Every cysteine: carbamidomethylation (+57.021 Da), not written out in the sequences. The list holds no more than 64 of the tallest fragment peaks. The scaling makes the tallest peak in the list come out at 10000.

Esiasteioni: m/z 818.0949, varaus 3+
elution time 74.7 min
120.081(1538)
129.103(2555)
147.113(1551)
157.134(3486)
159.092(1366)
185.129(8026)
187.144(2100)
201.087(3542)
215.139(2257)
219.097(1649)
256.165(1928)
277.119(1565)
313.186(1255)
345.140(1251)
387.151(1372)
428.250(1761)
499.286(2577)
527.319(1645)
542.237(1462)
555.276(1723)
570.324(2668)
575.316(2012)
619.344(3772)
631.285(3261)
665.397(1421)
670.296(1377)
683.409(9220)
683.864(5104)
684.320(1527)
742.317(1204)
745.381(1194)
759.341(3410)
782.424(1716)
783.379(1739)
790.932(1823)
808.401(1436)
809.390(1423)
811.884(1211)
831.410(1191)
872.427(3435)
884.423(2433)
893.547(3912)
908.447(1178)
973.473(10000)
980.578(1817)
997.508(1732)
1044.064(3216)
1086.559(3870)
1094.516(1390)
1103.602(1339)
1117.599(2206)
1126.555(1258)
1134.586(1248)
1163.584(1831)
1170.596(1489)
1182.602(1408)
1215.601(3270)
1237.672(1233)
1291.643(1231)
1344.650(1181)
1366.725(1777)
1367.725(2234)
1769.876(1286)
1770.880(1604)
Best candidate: IAAGEKIPLSQEEITLQGHAFEA
Chance of being right: 0.99
Modified residues: none
Elemental formula: C109H174N28O36
Matched intensity: 76%
Bond coverage: 16 of 22
Protein match: Methylcrotonoyl-CoA carboxylase subunit alpha, mitochondrial (MCCC1, Q96RQ3)
Species: Homo sapiens
Neutral mass: 2451.263 Da
Order not shown by the fragments: I1-A2, E5-K6, P8-L9, G18-A20, E22-A23
Ion assignments:
mz,ion
120.081,imm F
157.134,a2
185.129,b2
187.144,internal IT-28
201.087,y2-18
215.139,internal IT
219.097,y2
256.165,b3
277.119,internal FE
313.186,b4
345.140,internal SQE
387.151,internal QEE
428.250,internal GEKI
555.276,internal PLSQE
570.324,b6
619.344,b12^2
631.285,y6
665.397,b7-18
683.409,b7
683.864,b13^2
684.320,internal PLSQEE
742.317,y7-17
759.341,y7
782.424,b15-17^2
790.932,b15^2
872.427,y8
893.547,b9
973.473,y9
980.578,b10
997.508,y18-17^2
1044.064,b20^2
1086.559,y10
1117.599,b21^2
1134.586,y21^2
1215.601,y11
1237.672,b12
1344.650,y12
1366.725,b13
1367.725,b13 iso1
1769.876,y16
1770.880,y16 iso1

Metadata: The sample was prepared from Homo sapiens. Experimental condition: clinical group: histologically normal; time: fetal; material: liver; extract: basic reversed-phase peptide fractionation; method: basic reversed-phase fractionation, LTQ Orbitrap Elite; fraction: 13. Ions fragmented via HCD.